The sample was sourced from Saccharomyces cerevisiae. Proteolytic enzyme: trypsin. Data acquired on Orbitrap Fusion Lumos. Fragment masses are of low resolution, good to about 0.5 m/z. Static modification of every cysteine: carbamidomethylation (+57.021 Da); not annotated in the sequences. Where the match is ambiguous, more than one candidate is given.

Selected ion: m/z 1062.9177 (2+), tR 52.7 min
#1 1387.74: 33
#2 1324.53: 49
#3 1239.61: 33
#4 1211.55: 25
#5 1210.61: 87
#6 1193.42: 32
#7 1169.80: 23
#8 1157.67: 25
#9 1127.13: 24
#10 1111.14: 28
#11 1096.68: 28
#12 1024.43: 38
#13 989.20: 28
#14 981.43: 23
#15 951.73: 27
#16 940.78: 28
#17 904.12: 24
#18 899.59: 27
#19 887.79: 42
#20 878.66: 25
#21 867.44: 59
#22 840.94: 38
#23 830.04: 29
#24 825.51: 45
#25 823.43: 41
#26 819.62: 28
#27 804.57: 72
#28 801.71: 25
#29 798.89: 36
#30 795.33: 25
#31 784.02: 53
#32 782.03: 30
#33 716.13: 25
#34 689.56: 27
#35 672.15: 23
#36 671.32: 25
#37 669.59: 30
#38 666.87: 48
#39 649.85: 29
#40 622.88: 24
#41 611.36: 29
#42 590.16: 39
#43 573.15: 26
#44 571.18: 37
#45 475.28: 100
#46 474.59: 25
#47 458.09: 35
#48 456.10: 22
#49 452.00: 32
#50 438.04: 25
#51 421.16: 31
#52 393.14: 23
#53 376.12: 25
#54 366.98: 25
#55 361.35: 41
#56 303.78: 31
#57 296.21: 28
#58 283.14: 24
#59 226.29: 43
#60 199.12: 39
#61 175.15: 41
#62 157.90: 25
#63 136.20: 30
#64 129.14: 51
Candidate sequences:
#1 ENDDNVNNGGDNNYDNGER - 0.99
PTMs: none | Error: +9.2 ppm | Share of listed intensity explained: 25% | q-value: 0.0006 | Source protein: Vacuolar membrane-associated protein IML1 (IML1, P47170) | Residues: 70-88 | Organism: Saccharomyces cerevisiae
Fragment matches: 136.20 immonium Y, 175.15 y(1), 361.35 y(3), 456.10 b(4)-H2O, 475.28 y(4), 571.18 b(5)-NH3, 590.16 y(5), 867.44 y(7), 981.43 y(8), 1210.61 y(11), 1211.55 y(11) iso1, 1324.53 y(12)